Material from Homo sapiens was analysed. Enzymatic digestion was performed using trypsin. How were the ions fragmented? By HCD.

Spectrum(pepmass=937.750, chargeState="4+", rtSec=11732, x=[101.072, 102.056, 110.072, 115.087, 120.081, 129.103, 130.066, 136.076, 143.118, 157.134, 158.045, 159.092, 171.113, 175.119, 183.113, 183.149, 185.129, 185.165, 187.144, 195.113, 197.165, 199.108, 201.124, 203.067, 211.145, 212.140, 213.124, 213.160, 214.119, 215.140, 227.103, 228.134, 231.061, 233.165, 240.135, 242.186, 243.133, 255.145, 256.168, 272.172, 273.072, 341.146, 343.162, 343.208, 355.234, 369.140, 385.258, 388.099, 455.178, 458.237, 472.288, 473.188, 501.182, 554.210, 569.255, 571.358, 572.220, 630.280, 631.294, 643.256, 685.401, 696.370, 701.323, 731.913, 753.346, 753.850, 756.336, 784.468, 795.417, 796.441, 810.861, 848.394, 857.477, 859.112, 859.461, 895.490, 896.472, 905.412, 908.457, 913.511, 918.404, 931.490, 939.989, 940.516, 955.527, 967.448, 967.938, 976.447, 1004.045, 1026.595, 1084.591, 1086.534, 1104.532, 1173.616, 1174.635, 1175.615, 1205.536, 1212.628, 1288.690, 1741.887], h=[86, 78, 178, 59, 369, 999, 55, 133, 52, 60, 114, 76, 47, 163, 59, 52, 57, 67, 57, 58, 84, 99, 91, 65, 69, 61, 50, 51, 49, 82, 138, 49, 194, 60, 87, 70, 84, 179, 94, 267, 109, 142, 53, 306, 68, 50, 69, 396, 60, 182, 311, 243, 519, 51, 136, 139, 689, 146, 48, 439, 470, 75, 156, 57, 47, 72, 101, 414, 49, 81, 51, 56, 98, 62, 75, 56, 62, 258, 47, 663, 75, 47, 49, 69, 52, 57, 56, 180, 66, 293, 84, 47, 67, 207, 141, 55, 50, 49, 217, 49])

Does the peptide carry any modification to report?
No, nothing to report.

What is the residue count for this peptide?
Length: 31 residues.

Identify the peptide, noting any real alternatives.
{"KIEEQLTLEKLHEWTKPENLDFIEVNVSLPR": "confident, 99%"}

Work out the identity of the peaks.
101.072 -> Q immonium | 102.056 -> E immonium | 110.072 -> H immonium | 120.081 -> F immonium | 159.092 -> W immonium | 175.119 -> y1 | 228.134 -> y4-NH3++ | 242.186 -> b2 | 255.145 -> y2-NH3 | 272.172 -> y2 | 341.146 -> internal-PEN | 343.162 -> internal-NLD | 343.208 -> y6++ | 385.258 -> y3 | 472.288 -> y4 | 569.255 -> internal-PENLD | 571.358 -> y5 | 685.401 -> y6 | 731.913 -> b12++ | 784.468 -> y7 | 796.441 -> b13++ | 859.112 -> b21+++ | 895.490 -> y8-H2O | 913.511 -> y8 | 931.490 -> b15-NH3++ | 1004.045 -> b16++ | 1026.595 -> y9 | 1084.591 -> b9 | 1288.690 -> y11

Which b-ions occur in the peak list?
b2, b9, b12, b13, b16 and b21.